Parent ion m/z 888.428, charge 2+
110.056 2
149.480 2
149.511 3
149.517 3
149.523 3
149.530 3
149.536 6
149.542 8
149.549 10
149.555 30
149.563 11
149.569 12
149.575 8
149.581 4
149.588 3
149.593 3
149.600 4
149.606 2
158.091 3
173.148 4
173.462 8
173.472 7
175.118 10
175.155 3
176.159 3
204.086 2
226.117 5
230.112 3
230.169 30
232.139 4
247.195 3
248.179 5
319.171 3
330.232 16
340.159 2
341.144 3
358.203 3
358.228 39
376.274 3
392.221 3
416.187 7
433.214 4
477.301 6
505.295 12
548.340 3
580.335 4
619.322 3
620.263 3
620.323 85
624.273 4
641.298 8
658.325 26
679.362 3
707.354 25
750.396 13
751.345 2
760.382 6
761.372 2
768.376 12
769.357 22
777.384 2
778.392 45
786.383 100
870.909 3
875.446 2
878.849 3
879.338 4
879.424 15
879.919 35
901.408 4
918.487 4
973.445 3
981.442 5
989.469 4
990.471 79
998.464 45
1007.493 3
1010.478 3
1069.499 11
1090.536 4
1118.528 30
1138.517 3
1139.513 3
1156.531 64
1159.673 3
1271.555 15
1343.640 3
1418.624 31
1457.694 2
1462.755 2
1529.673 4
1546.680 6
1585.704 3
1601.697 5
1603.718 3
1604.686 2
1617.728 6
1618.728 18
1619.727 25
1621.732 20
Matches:
#1 [TMT6plex]-QFDSAPDQPQNSGR, almost certain, 99%
Elemental formula: C71[13C]4H115N22[15N]O27 | Theoretical neutral mass: 1774.8437 Da | Explained intensity: 73% | Bonds covered: 12 of 13 | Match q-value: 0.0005 | Source protein: Uncharacterized protein (CTHT_0038870, G0S3U3) | Location: 169-182 | Species: Chaetomium thermophilum | Observed mass: 1774.841 Da | Order taken from the database: P9-Q10
Ions assigned:
y1+ +R	175.118
y2+ +G	232.139
y3+ +S	319.171
y4+ +N	433.214
y6+ +PQ	658.325
y7+ +Q	786.383
y8+ +D	901.408
y9+ +P	998.464
y10+ +A	1069.499
y11+ +S	1156.531
y12+ +D	1271.555
y13+ +F	1418.624
b1+ +[TMT6plex]-Q	358.228
b2+ +F	505.295
b3+ +D	620.323
b4+ +S	707.354
b5+ +A	778.392
b6+ +P	875.446
b7+ +D	990.471
b8+ +Q	1118.528
b10+ +PQ	1343.640
b11+ +N	1457.694
y1-NH3+	158.091
y4-NH3+	416.187
y6-NH3+	641.298
y7-H2O+	768.376
y7-NH3+	769.357
y9-NH3+	981.442
y11-H2O+	1138.517
y11-NH3+	1139.513
b5-H2O+	760.382
b7-NH3+	973.445
a1+	330.232
a2+	477.301
a4+	679.362
a5+	750.396
a8+	1090.536
prec-H2O++	879.424
prec-NH3++	879.919
int(QP)	226.117
int(PQN)	340.159
int(PDQ)	341.144
whole tag	230.169

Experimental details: The material is from Thermochaetoides thermophila. Recorded for this sample: strain: CGMCC 3.17990; material: mycelium; medium: CCM medium; time: 3 days growth; temperature: 30, 50 and 55 °C mixed in one TMT set; fraction: 5. Peptides were generated by digestion with trypsin. The mass spectrometer used was Q Exactive Plus, with HCD as the fragmentation method.